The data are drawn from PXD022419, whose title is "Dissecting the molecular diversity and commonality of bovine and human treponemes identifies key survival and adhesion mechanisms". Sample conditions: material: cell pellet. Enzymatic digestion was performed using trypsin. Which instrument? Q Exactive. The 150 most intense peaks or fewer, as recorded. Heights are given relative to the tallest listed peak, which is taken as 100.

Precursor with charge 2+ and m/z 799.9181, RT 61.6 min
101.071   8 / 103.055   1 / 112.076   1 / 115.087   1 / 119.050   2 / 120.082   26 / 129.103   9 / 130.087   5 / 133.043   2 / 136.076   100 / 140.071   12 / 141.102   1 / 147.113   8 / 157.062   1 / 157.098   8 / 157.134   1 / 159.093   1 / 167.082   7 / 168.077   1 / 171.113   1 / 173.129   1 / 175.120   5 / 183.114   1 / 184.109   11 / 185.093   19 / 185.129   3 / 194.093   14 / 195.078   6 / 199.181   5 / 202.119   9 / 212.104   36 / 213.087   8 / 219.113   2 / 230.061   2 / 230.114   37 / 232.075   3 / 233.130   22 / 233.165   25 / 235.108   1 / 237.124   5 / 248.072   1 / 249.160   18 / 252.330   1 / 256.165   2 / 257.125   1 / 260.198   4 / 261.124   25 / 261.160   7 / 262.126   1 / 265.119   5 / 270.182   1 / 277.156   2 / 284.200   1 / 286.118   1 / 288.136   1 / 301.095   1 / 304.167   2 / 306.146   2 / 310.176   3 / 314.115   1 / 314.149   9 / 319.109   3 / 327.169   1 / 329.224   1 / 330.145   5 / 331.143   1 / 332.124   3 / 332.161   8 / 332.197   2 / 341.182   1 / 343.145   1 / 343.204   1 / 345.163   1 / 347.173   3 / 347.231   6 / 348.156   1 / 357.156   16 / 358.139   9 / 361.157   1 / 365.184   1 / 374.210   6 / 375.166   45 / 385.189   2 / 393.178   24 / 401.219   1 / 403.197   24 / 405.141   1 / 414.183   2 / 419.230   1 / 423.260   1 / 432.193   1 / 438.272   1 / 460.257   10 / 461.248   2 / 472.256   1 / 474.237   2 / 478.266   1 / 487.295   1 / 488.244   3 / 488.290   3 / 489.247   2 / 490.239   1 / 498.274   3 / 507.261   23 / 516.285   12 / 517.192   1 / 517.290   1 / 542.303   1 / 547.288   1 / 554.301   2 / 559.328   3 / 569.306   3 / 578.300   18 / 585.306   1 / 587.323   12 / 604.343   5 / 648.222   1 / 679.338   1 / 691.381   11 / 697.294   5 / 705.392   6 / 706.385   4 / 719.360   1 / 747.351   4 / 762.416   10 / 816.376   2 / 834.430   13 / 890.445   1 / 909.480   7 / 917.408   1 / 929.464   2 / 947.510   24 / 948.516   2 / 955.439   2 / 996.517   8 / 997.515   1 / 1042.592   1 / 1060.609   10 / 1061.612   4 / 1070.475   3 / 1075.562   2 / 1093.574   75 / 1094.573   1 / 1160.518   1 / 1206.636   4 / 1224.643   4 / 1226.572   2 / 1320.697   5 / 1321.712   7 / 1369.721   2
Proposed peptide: QTYIPSFALAC[Carbamidomethyl]SIK [high]
Mods: carbamidomethylation on C11; Monoisotopic mass: 1597.8174 Da; Mass error: +2.6 ppm; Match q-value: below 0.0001; Protein: OmpA-like domain-containing protein (HMPREF9195_00885, A0AA87NSX2); Residues: 282-295
Annotated peaks: {"147.11": "y1", "260.20": "y2", "347.23": "y3", "507.26": "y4", "578.30": "y5", "691.38": "y6", "762.42": "y7", "909.48": "y8", "996.52": "y9", "1093.57": "y10", "547.29": "y10++", "1369.72": "y12", "230.11": "b2", "393.18": "b3", "129.10": "y1-H2O", "130.09": "y1-NH3", "489.25": "y4-H2O", "490.24": "y4-NH3", "212.10": "b2-H2O", "213.09": "b2-NH3", "375.17": "b3-H2O", "585.31": "b5-H2O", "890.45": "b8-H2O", "101.07": "a1", "202.12": "a2", "365.18": "a3", "157.10": "int PS-CO", "157.13": "int AL-CO", "167.08": "int PS-H2O", "185.09": "int PS", "185.13": "int AL", "219.11": "int FA", "230.06": "int C[Carbamidomethyl]S-H2O", "232.08": "int AC[Carbamidomethyl]", "235.11": "int SF", "237.12": "int TY-CO", "248.07": "int C[Carbamidomethyl]S", "256.17": "int ALA", "265.12": "int TY", "288.14": "int SFA-H2O", "301.10": "int AC[Carbamidomethyl]S-H2O", "306.15": "int SFA", "314.15": "int PSF-H2O", "319.11": "int AC[Carbamidomethyl]S", "332.16": "int PSF", "332.20": "int FAL", "343.15": "int C[Carbamidomethyl]SI-H2O", "345.16": "int LAC[Carbamidomethyl]", "361.16": "int C[Carbamidomethyl]SI", "403.20": "int PSFA", "419.23": "int SFAL", "432.19": "int LAC[Carbamidomethyl]S", "516.29": "int PSFAL", "587.32": "int PSFALA", "120.08": "immonium F", "133.04": "immonium C(cam)", "136.08": "immonium Y", "517.29": "int PSFAL M+1", "997.52": "y9 M+1", "1094.57": "y10 M+1"}
Apparently also in the isolation window: YIPYIIETSAGLTR, 2+, precursor 798.94. Ions: y1 175.12, b2 277.16, b3 374.21, y6 604.34, y7 705.39, y8 834.43, y10 1060.61, b12 1321.71